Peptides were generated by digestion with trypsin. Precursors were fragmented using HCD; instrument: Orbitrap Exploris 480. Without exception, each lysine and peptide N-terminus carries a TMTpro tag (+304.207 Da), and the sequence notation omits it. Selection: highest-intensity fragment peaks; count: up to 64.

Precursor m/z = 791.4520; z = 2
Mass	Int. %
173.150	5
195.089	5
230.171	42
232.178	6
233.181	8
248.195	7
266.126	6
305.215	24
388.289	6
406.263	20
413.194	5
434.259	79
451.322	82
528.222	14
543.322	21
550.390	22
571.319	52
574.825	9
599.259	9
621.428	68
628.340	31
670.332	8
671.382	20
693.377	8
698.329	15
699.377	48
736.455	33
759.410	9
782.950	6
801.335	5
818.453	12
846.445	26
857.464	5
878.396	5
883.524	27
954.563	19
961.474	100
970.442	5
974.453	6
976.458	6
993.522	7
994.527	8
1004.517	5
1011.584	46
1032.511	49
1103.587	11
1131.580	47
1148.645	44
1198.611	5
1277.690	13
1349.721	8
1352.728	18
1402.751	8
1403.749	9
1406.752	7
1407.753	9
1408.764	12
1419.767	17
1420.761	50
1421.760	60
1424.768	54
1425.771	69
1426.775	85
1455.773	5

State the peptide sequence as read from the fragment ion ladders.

The 2+ precursor ion, m/z 791.4520, has neutral mass 1580.889 Da.

y ions read from the C-terminal end; the starting point is water plus a proton (19.018):
y1 451.322: +432.304 = K(+304.21)
y2 550.390: +99.068 = V
y3 621.428: +71.038 = A
y4 736.455: +115.027 = D
y5 883.524: +147.069 = F
y6 954.563: +71.039 = A
y7 1011.584: +57.021 = G
y8 1148.645: +137.061 = H
Spacing between the final y ion and MH+: 433.25 = E with the terminal +304.21

From the N-terminus, the b series, with one proton (1.007) as its origin:
b1 434.259: +433.252 = E with the terminal +304.21
b2 571.319: +137.060 = H
b3 628.340: +57.021 = G
b4 699.377: +71.037 = A
b5 846.445: +147.068 = F
b6 961.474: +115.029 = D
b7 1032.511: +71.037 = A
b8 1131.580: +99.069 = V
What remains between the final b ion and the whole peptide (MH+, less water)? 432.31 = K(+304.21)

The matching peptide is EHGAFDAVK; 1580.881 Da is its calculated mass.

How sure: confident, 99%
Fragment assignments: {"195.089": "int. HG", "266.126": "int. HGA", "305.215": "whole tag", "406.263": "a1", "413.194": "int. HGAF", "434.259": "b1", "451.322": "y1", "543.322": "a2", "550.390": "y2", "571.319": "b2", "574.825": "y8++", "621.428": "y3", "628.340": "b3", "671.382": "a4", "699.377": "b4", "736.455": "y4", "818.453": "a5", "846.445": "b5", "883.524": "y5", "954.563": "y6", "961.474": "b6", "1004.517": "a7", "1011.584": "y7", "1032.511": "b7", "1103.587": "a8", "1131.580": "b8", "1148.645": "y8"}